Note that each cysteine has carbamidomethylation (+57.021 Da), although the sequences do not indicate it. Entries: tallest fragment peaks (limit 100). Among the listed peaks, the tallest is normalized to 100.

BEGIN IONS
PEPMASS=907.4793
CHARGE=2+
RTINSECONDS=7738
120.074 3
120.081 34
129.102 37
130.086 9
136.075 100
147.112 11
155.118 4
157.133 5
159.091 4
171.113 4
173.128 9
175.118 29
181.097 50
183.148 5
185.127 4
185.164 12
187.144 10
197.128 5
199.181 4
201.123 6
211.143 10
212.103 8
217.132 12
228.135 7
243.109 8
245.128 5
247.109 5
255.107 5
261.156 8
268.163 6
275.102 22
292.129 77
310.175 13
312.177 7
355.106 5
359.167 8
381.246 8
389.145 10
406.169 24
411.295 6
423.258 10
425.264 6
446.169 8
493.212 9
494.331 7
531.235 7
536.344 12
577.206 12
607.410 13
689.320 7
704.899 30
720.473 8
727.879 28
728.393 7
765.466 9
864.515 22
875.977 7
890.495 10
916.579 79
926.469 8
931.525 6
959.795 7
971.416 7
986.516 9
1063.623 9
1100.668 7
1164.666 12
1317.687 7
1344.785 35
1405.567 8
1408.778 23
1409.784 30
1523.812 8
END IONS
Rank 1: YQNPFTM[+15.9949]PVAILLYK (0.99)
Modifications: oxidation on M7; Chemical formula: C87H132N18O22S; Monoisotopic mass: 1812.9484 Da; Mass error: -2.4 ppm; Explained intensity: 64%; Backbone bonds with an ion: 10 of 14; Taxon: Homo sapiens; Measured neutral mass: 1812.944 Da; Stretches of unproven order: Y1-Q2, P4-F5, P8-V9, A10-I11
Marked peaks: [(120.081, "immonium F"), (129.102, "y1-H2O"), (130.086, "y1-NH3"), (136.075, "immonium Y"), (147.112, "y1"), (157.133, "AI-CO internal"), (171.113, "VA internal"), (185.127, "AI internal"), (197.128, "PV internal"), (212.103, "NP internal"), (217.132, "PF-CO internal"), (243.109, "QN internal"), (245.128, "PF internal"), (268.163, "PVA internal"), (275.102, "b2-NH3"), (292.129, "b2"), (310.175, "y2"), (381.246, "PVAI internal"), (389.145, "b3-NH3"), (406.169, "b3"), (411.295, "AILL internal"), (423.258, "y3"), (493.212, "PFTM[+15.9949] internal"), (494.331, "PVAIL internal"), (536.344, "y4"), (704.899, "y12++"), (720.473, "y6"), (916.579, "y8"), (1063.623, "y9"), (1100.668, "y10-CH4SO"), (1164.666, "y10"), (1344.785, "y12-CH4SO"), (1408.778, "y12"), (1409.784, "y12 iso1")]

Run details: Taxon: Homo sapiens. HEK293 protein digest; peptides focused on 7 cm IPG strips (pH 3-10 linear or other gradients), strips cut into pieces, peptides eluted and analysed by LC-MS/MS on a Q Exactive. The sample: run type: fraction series; strain: HEK293; material: cells; dose: 1 mg peptide; fraction: 06. Digestion enzyme: trypsin. Fragmentation = HCD.